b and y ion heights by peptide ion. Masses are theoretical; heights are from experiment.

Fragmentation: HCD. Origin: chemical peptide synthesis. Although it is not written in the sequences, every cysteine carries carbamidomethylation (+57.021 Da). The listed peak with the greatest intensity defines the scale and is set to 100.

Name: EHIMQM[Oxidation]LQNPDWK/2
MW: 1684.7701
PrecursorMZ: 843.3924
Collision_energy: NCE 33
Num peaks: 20
147.11 12 y1
267.11 100 b2
333.19 46 y2
380.19 59 b3
448.22 5 y3
511.23 7 b4
545.27 46 y4
639.29 3 b5
659.31 21 y5
770.34 5 b12++
786.33 8 b6
787.37 5 y6
899.41 7 b7
900.46 8 y7
1027.47 7 b8
1047.49 5 y8
1141.51 5 b9
1175.55 4 y9
1306.59 16 y10
1419.68 7 y11

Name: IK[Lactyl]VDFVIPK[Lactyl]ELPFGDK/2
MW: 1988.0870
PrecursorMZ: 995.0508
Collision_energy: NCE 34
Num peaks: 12
314.21 64 b2
319.16 8 y3
413.28 9 b3
563.28 89 y5
675.37 12 b5
676.37 18 y6
805.41 14 y7
1102.58 100 y9
1215.66 21 y10
1314.73 11 y11
1461.80 9 y12
1675.89 10 y14

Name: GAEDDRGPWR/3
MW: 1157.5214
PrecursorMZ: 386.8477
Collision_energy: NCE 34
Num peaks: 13
129.07 21 b2
175.12 100 y1
229.63 2 y3++
258.11 2 b3
258.14 4 y4++
336.19 50 y5++
361.20 11 y2
393.70 90 y6++
451.22 37 y7++
458.25 17 y3
515.27 50 y4
515.74 46 y8++
551.26 3 y9++

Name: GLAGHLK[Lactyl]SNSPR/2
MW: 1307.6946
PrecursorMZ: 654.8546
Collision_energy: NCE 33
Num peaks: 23
171.11 28 b2
175.12 11 y1
242.15 10 b3
272.17 9 y2
359.20 7 y3
436.23 31 b5
437.24 5 y7++
473.25 10 y4
505.77 71 y8++
534.28 36 y9++
549.31 23 b6
560.28 41 y5
569.80 50 y10++
626.34 7 y11++
749.43 15 b7
760.39 86 y6
836.46 3 b8
873.48 100 y7
950.51 3 b9
1010.54 22 y8
1037.54 7 b10
1067.56 32 y9
1138.60 21 y10

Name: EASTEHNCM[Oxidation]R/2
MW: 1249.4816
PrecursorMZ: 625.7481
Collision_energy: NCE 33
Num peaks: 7
175.12 43 y1
518.21 5 b5
561.23 100 y9++
769.31 9 b7
862.33 14 y6
1050.41 19 y8
1121.45 12 y9

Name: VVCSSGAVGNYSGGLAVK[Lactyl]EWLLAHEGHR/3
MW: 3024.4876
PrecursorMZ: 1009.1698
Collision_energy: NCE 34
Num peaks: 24
175.12 68 y1
199.14 47 b2
312.18 7 y2
369.20 37 y3
498.24 40 y4
635.30 80 y5
706.34 75 y6
724.38 11 y11++
809.43 14 y13++
819.42 75 y7
922.99 21 y16++
932.51 48 y8
1048.04 16 y18++
1118.59 50 y9
1133.57 57 y20++
1183.11 22 y21++
1247.14 26 y23++
1247.63 100 y10
1290.65 20 y24++
1334.17 11 y25++
1447.74 89 y11
1546.81 34 y12
1617.85 24 y13
1932.01 12 y17

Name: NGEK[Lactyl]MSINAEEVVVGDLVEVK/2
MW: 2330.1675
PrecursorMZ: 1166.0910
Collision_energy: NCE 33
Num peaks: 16
147.11 35 y1
172.07 35 b2
246.18 46 y2
301.11 34 b3
474.29 20 y4
501.23 83 b4
587.38 52 y5
759.42 100 y7
858.49 67 y8
957.56 54 y9
1056.63 42 y10
1185.67 43 y11
1314.72 31 y12
1385.75 38 y13
1499.80 97 y14
1699.91 37 y16

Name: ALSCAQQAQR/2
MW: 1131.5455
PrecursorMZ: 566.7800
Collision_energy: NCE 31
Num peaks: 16
175.12 100 y1
185.13 34 b2
272.16 10 b3
303.18 9 y2
351.19 1 y6++
374.21 15 y3
431.20 19 y7++
474.72 23 y8++
502.27 83 y4
503.23 34 b5
531.26 35 y9++
630.33 40 y5
701.37 67 y6
861.40 39 y7
948.43 72 y8
958.44 4 b9

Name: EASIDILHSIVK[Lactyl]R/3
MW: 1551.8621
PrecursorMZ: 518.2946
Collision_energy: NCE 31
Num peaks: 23
175.12 12 y1
201.09 14 b2
237.66 1 y3++
288.12 2 b3
337.71 1 y5++
375.24 6 y2
406.24 55 y6++
440.23 1 b8++
462.78 27 y7++
474.30 19 y3
516.23 1 b5
519.33 30 y8++
576.84 100 y9++
587.39 14 y4
633.38 19 y10++
674.42 61 y5
676.90 27 y11++
712.42 3 y12++
811.48 41 y6
924.56 14 y7
1037.65 2 y8
1079.57 1 b10
1152.67 3 y9

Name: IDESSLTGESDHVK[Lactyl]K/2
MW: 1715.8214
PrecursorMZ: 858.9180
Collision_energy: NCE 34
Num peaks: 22
147.11 17 y1
229.12 44 b2
347.23 43 y2
358.16 23 b3
445.19 7 b4
446.30 15 y3
532.22 6 b5
536.77 7 y9++
583.36 29 y4
593.31 5 y10++
698.38 4 y5
744.86 7 y13++
785.42 22 y6
802.38 6 y14++
914.46 9 y7
971.48 76 y8
1072.53 100 y9
1185.61 23 y10
1271.54 4 b12
1272.64 25 y11
1359.68 27 y12
1488.72 9 y13

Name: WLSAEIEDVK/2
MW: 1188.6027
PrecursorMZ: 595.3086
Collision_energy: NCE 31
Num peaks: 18
147.11 35 y1
246.18 27 y2
300.17 21 b2
302.17 2 y5++
361.21 17 y3
366.69 1 y6++
387.20 7 b3
402.21 20 y7++
458.24 7 b4
490.25 17 y4
603.33 16 y5
700.37 3 b6
732.38 18 y6
803.41 26 y7
829.41 5 b7
890.45 100 y8
1003.53 18 y9
1043.50 1 b9

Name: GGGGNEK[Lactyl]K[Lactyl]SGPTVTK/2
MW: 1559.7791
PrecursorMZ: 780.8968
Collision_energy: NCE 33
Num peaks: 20
115.05 3 b2
147.11 19 y1
172.07 6 b3
229.09 13 b4
248.16 65 y2
343.14 8 b5
347.23 20 y3
448.28 5 y4
472.18 15 b6
545.33 25 y5
602.35 56 y6
672.29 9 b7
689.38 100 y7
872.41 5 b8
889.50 77 y8
959.44 3 b9
1089.61 46 y9
1214.56 3 b12
1218.66 22 y10
1332.70 3 y11

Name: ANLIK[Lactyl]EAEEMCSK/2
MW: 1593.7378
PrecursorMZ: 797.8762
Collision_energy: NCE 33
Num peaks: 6
147.11 8 y1
186.09 100 b2
234.14 8 y2
299.17 77 b3
412.26 9 b4
612.37 4 b5

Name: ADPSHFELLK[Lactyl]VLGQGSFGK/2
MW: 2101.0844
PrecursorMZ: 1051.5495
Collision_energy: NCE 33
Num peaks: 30
147.11 15 y1
204.13 35 y2
284.12 8 b3
351.20 42 y3
438.23 17 y4
495.26 58 y5
508.22 27 b5
605.81 8 b10++
623.31 11 y6
655.28 28 b6
655.34 9 b11++
680.34 100 y7
784.33 37 b7
793.42 76 y8
866.48 28 y15++
892.49 58 y9
897.41 41 b8
909.99 6 y16++
958.52 52 y17++
1010.49 42 b9
1016.03 5 y18++
1092.60 53 y10
1205.69 40 y11
1210.61 45 b10
1309.68 31 b11
1318.77 29 y12
1422.76 10 b12
1447.82 36 y13
1479.78 5 b13
1594.88 40 y14